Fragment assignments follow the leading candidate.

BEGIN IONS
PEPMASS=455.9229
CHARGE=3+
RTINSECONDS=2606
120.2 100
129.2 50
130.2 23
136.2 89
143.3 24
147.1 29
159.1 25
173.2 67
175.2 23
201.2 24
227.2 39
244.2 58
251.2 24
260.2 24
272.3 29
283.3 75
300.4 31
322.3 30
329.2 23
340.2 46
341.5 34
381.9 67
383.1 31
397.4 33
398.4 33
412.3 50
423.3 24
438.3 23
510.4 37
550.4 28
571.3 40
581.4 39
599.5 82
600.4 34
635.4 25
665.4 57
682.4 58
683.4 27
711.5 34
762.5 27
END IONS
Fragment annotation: y1 +K 147.1; y2 +I 260.2; y3 +H 397.4; y4 +L 510.4; y5 +A 581.4; y6 +T 682.4; b2 +C(+39.99)K 272.3; b3^2+ +E 201.2; b5 +IG 571.3; a2 244.2; y6 13C 683.4
Rank 1: C(+39.99)KEIGITALHIK
ID confidence: 75%
Other candidates: none found

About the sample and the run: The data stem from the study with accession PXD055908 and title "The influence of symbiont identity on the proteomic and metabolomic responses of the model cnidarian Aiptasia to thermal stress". The sample is from Exaiptasia diaphana. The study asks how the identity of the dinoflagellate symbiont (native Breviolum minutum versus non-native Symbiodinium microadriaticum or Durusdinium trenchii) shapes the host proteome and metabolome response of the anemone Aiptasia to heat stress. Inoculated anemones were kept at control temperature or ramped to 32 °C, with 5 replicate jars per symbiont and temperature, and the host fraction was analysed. Experimental condition: material: host tissue fraction (symbionts removed). Cleavage enzyme: trypsin. Run on Orbitrap Fusion Lumos, fragmented with HCD. Expect fragment mass errors of up to 0.5 m/z.